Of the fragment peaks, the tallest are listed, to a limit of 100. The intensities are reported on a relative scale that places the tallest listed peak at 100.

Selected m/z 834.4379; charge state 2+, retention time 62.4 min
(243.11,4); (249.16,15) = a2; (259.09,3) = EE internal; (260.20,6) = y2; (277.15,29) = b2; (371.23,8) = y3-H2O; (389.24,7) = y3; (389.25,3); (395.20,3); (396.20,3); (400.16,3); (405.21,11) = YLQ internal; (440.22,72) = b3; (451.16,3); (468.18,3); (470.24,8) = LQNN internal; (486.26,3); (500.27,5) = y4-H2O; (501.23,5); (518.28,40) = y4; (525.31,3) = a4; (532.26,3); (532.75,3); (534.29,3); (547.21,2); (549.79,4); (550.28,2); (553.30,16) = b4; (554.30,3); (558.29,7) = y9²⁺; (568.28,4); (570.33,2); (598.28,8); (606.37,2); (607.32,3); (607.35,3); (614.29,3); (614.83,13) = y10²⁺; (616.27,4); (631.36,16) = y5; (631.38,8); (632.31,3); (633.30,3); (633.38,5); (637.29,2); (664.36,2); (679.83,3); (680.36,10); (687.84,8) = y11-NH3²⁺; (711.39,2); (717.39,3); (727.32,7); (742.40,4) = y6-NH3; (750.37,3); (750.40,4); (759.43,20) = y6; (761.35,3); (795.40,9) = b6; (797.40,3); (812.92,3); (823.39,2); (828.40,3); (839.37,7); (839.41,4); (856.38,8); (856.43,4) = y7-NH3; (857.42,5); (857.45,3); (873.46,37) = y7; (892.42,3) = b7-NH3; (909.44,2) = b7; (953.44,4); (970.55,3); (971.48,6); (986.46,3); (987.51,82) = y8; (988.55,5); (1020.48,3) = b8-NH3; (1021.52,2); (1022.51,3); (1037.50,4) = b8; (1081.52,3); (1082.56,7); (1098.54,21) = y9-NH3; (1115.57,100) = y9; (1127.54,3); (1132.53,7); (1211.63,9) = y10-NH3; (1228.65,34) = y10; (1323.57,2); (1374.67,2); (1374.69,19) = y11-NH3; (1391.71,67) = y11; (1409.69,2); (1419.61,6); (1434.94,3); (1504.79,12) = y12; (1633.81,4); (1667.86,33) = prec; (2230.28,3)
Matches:
1) YLYLQNNQIEEIK - 99%
Elemental formula: C76H118N18O24
Calculated mass: 1666.8566 Da
Precursor mass error: +2.8 ppm
Share of listed intensity explained: 75%
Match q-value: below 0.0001
Measured neutral mass: 1666.861 Da
Order not fixed by the main ion series: I12-K13

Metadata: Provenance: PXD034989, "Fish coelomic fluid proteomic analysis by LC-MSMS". Enzyme used for proteolysis: trypsin. Analysis was carried out on timsTOF Pro.